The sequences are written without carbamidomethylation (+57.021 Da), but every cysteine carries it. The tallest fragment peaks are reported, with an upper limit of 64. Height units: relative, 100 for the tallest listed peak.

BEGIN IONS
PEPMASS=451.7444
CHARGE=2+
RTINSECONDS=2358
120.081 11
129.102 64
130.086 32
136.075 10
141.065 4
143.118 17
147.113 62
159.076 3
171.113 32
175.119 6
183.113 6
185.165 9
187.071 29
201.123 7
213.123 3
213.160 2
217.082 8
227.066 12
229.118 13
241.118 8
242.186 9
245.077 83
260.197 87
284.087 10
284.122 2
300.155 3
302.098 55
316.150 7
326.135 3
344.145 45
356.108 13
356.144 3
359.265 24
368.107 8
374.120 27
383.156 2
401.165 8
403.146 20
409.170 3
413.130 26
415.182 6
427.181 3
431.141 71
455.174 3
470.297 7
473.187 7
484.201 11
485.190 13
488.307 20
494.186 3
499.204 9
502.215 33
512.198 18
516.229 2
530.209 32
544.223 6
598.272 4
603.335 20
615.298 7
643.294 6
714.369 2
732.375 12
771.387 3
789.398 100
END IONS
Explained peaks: 147.113: y1, 260.197: y2, 359.265: y3, 488.307: y4, 603.335: y5, 732.375: y6, 789.398: y7, 171.113: b2, 300.155: b3, 415.182: b4, 544.223: b5, 643.294: b6, 129.102: y1-18, 130.086: y1-17, 242.186: y2-18, 470.297: y4-18, 714.369: y6-18, 771.387: y7-18, 143.118: a2, 516.229: a5, 615.298: a6, 284.087: internal GED-18, 302.098: internal GED, 326.135: internal DEV-18, 344.145: internal DEV, 356.108: internal EDE-18, 374.120: internal EDE, 431.141: internal GEDE, 473.187: internal EDEV
Peptide: IGEDEVLK
Chance of being right: 99%
Chemical formula: C39H67N9O15 | Precursor error: -1.6 ppm | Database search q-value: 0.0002 | Protein match: Histidine--tRNA ligase (hisS, P60920) | Protein's organism: Treponema denticola | Residues whose order the peaks leave open: none

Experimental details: The sample was prepared from Treponema denticola ATCC 35405. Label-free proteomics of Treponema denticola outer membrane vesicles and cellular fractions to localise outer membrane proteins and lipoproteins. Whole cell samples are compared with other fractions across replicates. Sample details: strain: ATCC 35405. Proteolysis was carried out with trypsin. The mass spectrometer was Q Exactive.